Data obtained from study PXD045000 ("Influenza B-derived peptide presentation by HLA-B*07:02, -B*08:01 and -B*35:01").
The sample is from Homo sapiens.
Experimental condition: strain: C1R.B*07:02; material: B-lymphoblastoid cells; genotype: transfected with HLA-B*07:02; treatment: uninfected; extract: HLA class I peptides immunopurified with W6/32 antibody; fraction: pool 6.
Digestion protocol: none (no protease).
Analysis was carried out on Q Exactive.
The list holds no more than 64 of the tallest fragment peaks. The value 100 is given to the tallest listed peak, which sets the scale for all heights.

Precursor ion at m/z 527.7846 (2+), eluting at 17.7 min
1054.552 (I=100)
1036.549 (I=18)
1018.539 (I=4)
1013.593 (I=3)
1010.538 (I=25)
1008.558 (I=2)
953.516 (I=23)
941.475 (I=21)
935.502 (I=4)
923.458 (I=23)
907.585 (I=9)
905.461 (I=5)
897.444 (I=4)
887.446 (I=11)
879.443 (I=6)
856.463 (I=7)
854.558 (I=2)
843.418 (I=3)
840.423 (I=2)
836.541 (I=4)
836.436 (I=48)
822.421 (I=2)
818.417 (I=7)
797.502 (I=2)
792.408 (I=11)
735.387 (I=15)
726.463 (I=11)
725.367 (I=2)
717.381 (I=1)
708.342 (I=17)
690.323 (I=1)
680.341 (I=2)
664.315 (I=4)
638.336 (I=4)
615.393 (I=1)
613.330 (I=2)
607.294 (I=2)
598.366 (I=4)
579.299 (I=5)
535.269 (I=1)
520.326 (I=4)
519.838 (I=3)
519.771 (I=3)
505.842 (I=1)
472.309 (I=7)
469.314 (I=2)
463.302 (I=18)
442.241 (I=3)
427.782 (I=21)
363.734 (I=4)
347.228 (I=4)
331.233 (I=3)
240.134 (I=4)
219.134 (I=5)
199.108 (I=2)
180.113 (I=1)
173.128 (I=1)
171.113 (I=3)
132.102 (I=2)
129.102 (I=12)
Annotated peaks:
y1 +L	132.102
y2 +S	219.134
y3 +K	347.228
y5 +HE	613.330
y7 +SR	856.463
y8 +P	953.516
b2 +TP	199.108
b4 +SR	442.241
b5 +H	579.299
b6 +E	708.342
b7 +K	836.436
y8-18	935.502
b8-18	905.461
a2	171.113
internal PSRHE	607.294
internal PSRHEK	735.387
Peptide: TPSRHEKSL [0.99]
PTMs: none
Theoretical neutral mass: 1053.5567 Da
Error: -2.0 ppm
Share of listed intensity explained: 28%
Bond coverage: 7 of 8
Protein: Transcription factor E2F4 (E2F4, Q16254)
Protein's organism: Homo sapiens